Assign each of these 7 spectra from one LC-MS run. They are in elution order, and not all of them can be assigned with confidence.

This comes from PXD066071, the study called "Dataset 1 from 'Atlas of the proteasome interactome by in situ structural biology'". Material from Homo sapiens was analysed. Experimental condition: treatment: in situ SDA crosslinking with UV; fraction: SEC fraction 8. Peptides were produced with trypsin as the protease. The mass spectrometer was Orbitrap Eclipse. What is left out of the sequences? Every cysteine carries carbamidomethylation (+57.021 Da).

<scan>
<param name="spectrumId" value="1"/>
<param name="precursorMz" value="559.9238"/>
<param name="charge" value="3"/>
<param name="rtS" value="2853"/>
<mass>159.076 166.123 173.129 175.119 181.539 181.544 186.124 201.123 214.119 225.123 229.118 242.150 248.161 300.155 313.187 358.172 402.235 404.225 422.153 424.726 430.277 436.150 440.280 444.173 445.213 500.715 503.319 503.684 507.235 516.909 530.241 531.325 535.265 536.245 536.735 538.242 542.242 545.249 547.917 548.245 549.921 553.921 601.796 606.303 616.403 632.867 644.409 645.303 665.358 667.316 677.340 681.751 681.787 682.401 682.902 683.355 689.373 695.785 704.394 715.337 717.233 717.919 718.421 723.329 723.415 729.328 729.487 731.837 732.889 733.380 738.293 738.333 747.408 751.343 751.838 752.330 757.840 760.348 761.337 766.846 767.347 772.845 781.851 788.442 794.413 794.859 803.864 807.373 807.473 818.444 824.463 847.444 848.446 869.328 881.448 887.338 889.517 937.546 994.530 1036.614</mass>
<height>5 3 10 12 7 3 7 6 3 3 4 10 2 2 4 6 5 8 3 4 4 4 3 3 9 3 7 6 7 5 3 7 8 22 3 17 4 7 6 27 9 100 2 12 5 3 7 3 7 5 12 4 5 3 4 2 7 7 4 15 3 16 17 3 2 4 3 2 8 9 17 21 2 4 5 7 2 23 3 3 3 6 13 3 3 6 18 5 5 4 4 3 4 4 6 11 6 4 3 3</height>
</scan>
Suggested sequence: unidentified

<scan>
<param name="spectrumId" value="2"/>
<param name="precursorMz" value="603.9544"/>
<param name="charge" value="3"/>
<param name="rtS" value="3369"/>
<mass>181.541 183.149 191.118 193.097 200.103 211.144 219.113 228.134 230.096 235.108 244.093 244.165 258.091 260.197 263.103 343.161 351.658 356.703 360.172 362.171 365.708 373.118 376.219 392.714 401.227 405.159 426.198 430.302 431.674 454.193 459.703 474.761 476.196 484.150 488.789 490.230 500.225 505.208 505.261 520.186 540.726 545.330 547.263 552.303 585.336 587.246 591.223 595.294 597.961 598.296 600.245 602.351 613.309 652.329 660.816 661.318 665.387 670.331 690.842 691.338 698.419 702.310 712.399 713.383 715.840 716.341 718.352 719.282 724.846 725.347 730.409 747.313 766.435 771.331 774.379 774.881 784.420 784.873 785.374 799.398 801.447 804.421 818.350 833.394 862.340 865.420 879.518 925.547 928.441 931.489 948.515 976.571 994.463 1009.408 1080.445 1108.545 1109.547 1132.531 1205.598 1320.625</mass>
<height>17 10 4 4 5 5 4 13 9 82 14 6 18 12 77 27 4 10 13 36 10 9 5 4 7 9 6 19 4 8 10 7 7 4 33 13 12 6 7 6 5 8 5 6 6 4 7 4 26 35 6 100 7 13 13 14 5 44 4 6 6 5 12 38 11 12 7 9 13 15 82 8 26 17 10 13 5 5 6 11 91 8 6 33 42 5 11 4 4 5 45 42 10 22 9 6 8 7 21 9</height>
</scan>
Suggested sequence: DFVQDPCFAQGDGLIK (99%)
Chemical formula: C80H120N20O26S
Precursor mass error: +0.6 ppm
Intensity explained: 65%
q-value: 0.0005
Assigned peaks: 602.35 [y6]; 801.45 [y8]; 730.41 [y7]; 235.11 [a2]; 263.10 [b2]; 948.52 [y9]; 862.34 [b7]; 713.38 [y7-NH3]; 362.17 [b3]; 343.16 [int. VQD]; 1009.41 [b8]; 1205.60 [y11]; 430.30 [y4]; 258.09 [int. PC]; 725.35 [y13++ isotope]; 661.32 [y12++ isotope]; 244.09 [int. QD]; 724.85 [y13++]; 228.13 [int. VQ]; 490.23 [b4]; 660.82 [y12++]; 774.88 [y14++ isotope]; 716.34 [y13-H2O++ isotope]; 260.20 [y2]; 712.40 [y7-H2O]; 715.84 [y13-H2O++]; 774.38 [y14++]; 365.71 [y7++]; 356.70 [y7-H2O++]; 230.10 [int. PC-CO]; 1080.45 [b9]; 373.12 [int. DPC]; 1320.63 [y12]; 405.16 [int. PCF]; 545.33 [y5]; 1109.55 [y10 isotope]; 401.23 [y8++]; 474.76 [y9++]; 476.20 [int. PCFA]; 520.19 [int. DPCF]; 1108.55 [y10]; 200.10 [int. AQ]; 702.31 [b6]; 931.49 [y9-NH3]; 784.42 [y8-NH3]; 587.25 [b5-H2O]; 219.11 [int. FA]; 392.71 [y8-NH3++]; 191.12 [int. FA-CO]

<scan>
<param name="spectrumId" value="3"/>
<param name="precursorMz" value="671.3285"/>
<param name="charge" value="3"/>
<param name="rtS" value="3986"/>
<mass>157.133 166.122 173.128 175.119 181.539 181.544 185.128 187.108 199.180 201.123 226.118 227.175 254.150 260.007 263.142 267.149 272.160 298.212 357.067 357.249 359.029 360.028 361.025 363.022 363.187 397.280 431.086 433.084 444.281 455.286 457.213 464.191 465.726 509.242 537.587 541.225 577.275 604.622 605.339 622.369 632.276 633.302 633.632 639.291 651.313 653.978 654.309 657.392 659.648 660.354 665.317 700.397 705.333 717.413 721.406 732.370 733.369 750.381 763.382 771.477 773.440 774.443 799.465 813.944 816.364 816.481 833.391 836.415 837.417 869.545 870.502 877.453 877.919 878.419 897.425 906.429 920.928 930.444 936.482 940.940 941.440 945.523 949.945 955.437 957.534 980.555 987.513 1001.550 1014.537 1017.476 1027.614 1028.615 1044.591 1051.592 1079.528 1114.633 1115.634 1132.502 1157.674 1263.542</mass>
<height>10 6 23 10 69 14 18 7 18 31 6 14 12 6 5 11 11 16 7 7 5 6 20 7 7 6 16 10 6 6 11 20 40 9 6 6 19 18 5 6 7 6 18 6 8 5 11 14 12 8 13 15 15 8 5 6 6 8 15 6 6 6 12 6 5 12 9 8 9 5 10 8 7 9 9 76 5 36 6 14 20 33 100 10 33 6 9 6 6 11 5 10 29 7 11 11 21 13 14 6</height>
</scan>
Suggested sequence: LSGGGDWHIAYVLLYGPR with a calcium ion in place of two protons (+37.947 Da) (unlocalised) (40%) / none of these (60%)
Assigned peaks: 949.95 [y17++]; 906.43 [y16++]; 201.12 [b2]; 173.13 [a2]; 941.44 [y17-NH3++]; 633.63 [y17+++]; 604.62 [y16+++]; 940.94 [y17-H2O++]; 665.32 [precursor-H2O+++]; 175.12 [y1]; 833.39 [b15-H2O++]; 897.43 [y16-H2O++]; 878.42 [y15++ isotope]; 877.92 [y15++]; 1051.59 [y9]; 980.56 [y8]; 605.34 [y5]

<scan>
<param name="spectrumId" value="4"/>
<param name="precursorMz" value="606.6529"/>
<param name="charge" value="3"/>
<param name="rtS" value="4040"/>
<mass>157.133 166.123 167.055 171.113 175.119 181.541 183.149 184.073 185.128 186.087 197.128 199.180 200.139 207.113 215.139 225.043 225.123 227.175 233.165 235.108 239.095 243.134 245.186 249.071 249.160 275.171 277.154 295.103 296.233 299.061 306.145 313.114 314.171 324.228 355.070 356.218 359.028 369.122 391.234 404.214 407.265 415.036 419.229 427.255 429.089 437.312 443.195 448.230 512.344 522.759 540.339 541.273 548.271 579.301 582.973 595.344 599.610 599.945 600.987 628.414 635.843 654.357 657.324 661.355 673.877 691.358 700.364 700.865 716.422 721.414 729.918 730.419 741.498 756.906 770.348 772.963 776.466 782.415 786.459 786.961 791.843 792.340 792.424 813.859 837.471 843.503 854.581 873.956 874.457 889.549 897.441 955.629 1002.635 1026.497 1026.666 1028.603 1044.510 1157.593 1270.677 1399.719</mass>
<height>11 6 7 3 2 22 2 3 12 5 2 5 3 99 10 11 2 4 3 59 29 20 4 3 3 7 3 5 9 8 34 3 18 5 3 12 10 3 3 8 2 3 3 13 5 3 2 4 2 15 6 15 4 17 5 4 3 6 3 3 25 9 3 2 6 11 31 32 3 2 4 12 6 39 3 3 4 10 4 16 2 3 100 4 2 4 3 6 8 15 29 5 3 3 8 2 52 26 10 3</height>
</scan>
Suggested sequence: AYALELLFDQLHEGAK (99%)
Chemical formula: C84H128N20O25
Precursor mass error: +0.5 ppm
Intensity explained: 71%
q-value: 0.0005
Assigned peaks: 792.42 [y14++]; 207.11 [a2]; 235.11 [b2]; 1044.51 [y9]; 756.91 [y13++]; 306.15 [b3]; 700.87 [y12++ isotope]; 700.36 [y12++]; 897.44 [y8]; 1157.59 [y10]; 635.84 [y11++]; 243.13 [int. LE]; 314.17 [int. ALE]; 579.30 [y10++]; 541.27 [y5]; 522.76 [y9++]; 427.26 [int. ALEL]; 356.22 [int. LEL]; 185.13 [int. AL]; 157.13 [int. AL-CO]; 691.36 [y12-H2O++]; 215.14 [int. LE-CO]; 782.42 [y7]; 1270.68 [y11]; 654.36 [y6]; 404.21 [y4]; 874.46 [y15++ isotope]; 275.17 [y3]; 873.96 [y15++]; 582.97 [y15+++]; 199.18 [int. LL-CO]; 227.18 [int. LL]; 548.27 [b5]; 419.23 [b4]; 1399.72 [y12]; 200.14 [y2-H2O]; 391.23 [a4]; 1026.50 [y9-H2O]; 661.36 [b6]; 225.12 [int. LE-H2O]

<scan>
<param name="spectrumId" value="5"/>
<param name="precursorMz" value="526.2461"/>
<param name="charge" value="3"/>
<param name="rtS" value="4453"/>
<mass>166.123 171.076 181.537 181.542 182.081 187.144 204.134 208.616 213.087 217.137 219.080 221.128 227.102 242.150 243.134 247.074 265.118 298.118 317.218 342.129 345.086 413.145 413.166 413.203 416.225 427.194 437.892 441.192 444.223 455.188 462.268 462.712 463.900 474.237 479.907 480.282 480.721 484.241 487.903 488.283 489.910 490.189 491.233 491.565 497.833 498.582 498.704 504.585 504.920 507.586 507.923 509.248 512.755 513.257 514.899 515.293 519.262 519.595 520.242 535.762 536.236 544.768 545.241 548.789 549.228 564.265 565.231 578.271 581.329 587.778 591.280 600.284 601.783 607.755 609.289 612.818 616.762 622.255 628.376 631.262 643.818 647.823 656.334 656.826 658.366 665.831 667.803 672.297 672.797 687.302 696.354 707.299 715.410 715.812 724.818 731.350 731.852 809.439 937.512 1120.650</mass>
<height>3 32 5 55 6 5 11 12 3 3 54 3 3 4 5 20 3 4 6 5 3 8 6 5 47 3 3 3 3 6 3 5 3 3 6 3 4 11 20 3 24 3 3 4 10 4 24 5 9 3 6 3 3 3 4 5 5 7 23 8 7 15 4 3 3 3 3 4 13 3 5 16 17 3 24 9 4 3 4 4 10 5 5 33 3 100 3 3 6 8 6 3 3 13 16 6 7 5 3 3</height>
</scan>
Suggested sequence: no confident match

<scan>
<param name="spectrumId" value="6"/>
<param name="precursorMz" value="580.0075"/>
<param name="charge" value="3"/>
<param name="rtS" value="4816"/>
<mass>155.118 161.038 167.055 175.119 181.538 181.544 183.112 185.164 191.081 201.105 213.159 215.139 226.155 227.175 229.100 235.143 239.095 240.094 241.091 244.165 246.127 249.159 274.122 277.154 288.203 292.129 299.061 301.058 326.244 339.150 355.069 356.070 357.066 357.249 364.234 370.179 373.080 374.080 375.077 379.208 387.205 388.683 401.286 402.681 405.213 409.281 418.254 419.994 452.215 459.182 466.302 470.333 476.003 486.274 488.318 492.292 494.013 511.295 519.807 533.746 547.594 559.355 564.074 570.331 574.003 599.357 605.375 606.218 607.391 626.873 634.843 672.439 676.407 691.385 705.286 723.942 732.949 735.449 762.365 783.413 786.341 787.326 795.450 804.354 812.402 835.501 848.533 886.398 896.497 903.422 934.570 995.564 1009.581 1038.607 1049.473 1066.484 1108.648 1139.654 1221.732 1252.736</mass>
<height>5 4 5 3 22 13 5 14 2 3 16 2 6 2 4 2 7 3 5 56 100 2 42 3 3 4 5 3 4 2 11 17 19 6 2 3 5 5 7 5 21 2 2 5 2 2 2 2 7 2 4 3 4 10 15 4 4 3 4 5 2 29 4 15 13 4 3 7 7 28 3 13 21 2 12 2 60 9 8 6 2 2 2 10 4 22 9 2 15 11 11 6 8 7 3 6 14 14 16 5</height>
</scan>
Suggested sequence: CILVITW(kyn)IQHLIPK (90%)
Chemical formula: C82H136N20O19S
Precursor mass error: -0.3 ppm
Intensity explained: 54%
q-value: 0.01
Assigned peaks: 246.13 [a2]; 732.95 [y12++]; 244.17 [y2]; 274.12 [b2]; 626.87 [y10++]; 676.41 [y11++]; 387.21 [b3]; 213.16 [int. LV]; 570.33 [y9++]; 185.16 [int. LV-CO]; 1139.65 [y9]; 574.00 [precursor-H2O+++]; 486.27 [b4]; 848.53 [y7]; 735.45 [y6]; 607.39 [y5]; 1038.61 [y8]; 226.16 [y2-H2O]; 357.25 [y3]; 1252.74 [y10]; 379.21 [int. IQH]; 599.36 [b5]; 492.29 [int. IQHL]; 519.81 [y8++]; 292.13 [int. TW(kyn)]; 326.24 [int. ILV]; 634.84 [b10++]; 470.33 [y4]; 511.30 [y8-NH3++]; 405.21 [int. ITW(kyn)]; 364.23 [int. HLI]; 215.14 [int. IT]; 691.39 [b11++]; 227.18 [int. IL]; 723.94 [y12-H2O++]

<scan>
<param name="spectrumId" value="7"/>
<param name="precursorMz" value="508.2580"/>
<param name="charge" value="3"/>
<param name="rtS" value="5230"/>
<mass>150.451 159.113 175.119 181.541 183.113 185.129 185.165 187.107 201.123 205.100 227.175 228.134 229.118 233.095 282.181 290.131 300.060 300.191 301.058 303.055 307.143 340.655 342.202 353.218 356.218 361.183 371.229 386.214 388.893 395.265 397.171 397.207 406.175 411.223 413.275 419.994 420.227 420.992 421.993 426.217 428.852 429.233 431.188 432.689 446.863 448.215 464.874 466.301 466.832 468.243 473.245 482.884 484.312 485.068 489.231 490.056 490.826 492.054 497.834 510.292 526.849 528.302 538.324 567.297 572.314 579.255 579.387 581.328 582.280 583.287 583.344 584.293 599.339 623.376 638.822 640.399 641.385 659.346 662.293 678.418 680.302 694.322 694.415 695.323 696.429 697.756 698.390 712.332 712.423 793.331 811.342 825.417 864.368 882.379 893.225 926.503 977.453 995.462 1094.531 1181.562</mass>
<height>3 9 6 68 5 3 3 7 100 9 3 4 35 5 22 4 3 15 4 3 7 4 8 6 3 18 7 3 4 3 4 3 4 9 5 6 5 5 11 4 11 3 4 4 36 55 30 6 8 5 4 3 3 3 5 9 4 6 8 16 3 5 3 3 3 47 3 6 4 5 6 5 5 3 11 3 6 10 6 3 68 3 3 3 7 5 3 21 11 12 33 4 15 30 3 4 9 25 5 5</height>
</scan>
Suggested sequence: DIISVLAMTMSGER (99%)
Chemical formula: C63H111N17O22S2
Precursor mass error: -0.6 ppm
Intensity explained: 63%
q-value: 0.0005
Assigned peaks: 201.12 [a2]; 680.30 [y6]; 448.22 [y4]; 579.26 [y5]; 229.12 [b2]; 811.34 [y7]; 882.38 [y8]; 995.46 [y9]; 282.18 [int. ISV-H2O]; 361.18 [y3]; 510.29 [b5-H2O]; 864.37 [y8-H2O]; 300.19 [int. ISV]; 793.33 [y7-H2O]; 712.42 [b7]; 638.82 [y12-H2O++]; 205.10 [int. MT-CO]; 159.11 [int. SV-CO]; 977.45 [y9-H2O]; 411.22 [b4-H2O]; 342.20 [b3]; 187.11 [int. SV]; 371.23 [int. SVLA]; 662.29 [y6-H2O]; 175.12 [y1]; 641.39 [b6]; 233.10 [int. MT]; 413.28 [int. IISV]; 1094.53 [y10]; 1181.56 [y11]; 528.30 [b5]; 489.23 [y9-H2O++]; 340.66 [y6++]; 431.19 [y4-NH3]; 432.69 [y8-H2O++]; 406.18 [y7++]; 397.17 [y7-H2O++]; 926.50 [b9-H2O]; 290.13 [y5++]; 582.28 [y11-H2O++]; 185.13 [int. LA]; 694.42 [b7-H2O]; 227.18 [int. II]; 429.23 [b4]; 623.38 [b6-H2O]